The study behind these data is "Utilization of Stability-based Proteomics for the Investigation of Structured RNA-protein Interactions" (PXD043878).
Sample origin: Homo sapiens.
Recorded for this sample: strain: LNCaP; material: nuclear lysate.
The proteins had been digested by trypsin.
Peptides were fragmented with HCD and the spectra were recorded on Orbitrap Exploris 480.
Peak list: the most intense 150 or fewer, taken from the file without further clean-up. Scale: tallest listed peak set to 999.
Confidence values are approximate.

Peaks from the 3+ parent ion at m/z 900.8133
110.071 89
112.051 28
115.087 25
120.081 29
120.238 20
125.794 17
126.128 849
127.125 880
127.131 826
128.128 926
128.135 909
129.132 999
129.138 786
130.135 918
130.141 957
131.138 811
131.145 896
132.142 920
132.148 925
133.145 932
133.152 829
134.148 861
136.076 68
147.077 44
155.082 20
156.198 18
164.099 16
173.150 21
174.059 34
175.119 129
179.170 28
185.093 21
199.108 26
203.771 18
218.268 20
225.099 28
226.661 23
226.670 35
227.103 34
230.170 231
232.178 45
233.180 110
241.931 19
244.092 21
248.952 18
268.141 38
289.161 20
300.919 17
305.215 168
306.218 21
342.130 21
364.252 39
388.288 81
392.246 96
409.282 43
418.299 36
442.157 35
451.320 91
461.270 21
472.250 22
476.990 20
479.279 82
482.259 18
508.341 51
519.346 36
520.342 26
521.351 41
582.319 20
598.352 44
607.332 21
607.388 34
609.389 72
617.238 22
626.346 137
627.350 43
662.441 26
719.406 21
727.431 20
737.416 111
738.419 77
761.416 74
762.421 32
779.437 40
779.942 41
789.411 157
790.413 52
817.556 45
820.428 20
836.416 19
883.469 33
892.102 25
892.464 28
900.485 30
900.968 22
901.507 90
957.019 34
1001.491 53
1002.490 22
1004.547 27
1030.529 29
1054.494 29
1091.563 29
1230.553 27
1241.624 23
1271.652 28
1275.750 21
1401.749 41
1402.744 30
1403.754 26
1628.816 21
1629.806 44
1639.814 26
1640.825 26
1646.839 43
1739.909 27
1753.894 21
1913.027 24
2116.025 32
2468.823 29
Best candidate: [+304.2071]-SSFYPDGGDQETAK[+304.2071]TGK[+304.2071] - near certain, 99%
Modified residues: a TMTpro tag on the N-terminus, a TMTpro tag on K14 and a TMTpro tag on K17; Chemical formula: C100[13C]21H189N23[15N]6O39; Calculated mass: 2699.4224 Da; Error: -1.6 ppm; Share of listed intensity explained: 85%; Protein: Bcl-2-associated transcription factor 1 (BCLAF1, Q9NYF8); Taxon: Homo sapiens; Measured neutral mass: 2699.418 Da; Order taken from the database: P5-D6, G7-D9, Q10-E11, T12-A13
Peak labels: 120.08 = F immonium, 126.13 = reporter ion, 127.13 = reporter ion, 127.13 = reporter ion, 128.13 = reporter ion, 128.14 = reporter ion, 129.13 = reporter ion, 129.14 = reporter ion, 130.14 = reporter ion, 130.14 = reporter ion, 131.14 = reporter ion, 131.15 = reporter ion, 132.14 = reporter ion, 132.15 = reporter ion, 133.15 = reporter ion, 133.15 = reporter ion, 134.15 = reporter ion, 136.08 = Y immonium, 305.22 = tag ion, 306.22 = tag ion 13C, 364.25 = a(1), 392.25 = b(1), 442.16 = int PDGGD, 451.32 = y(1), 461.27 = b(2)-H2O, 479.28 = b(2), 508.34 = y(2), 521.35 = y(4)++, 598.35 = a(3), 607.39 = y(6)++, 609.39 = y(3), 626.35 = b(3), 627.35 = b(3) 13C, 727.43 = y(8)-NH3++, 761.42 = a(4), 762.42 = a(4) 13C, 789.41 = b(4), 790.41 = b(4) 13C, 1001.49 = b(6), 1002.49 = b(6) 13C, 1230.55 = b(9)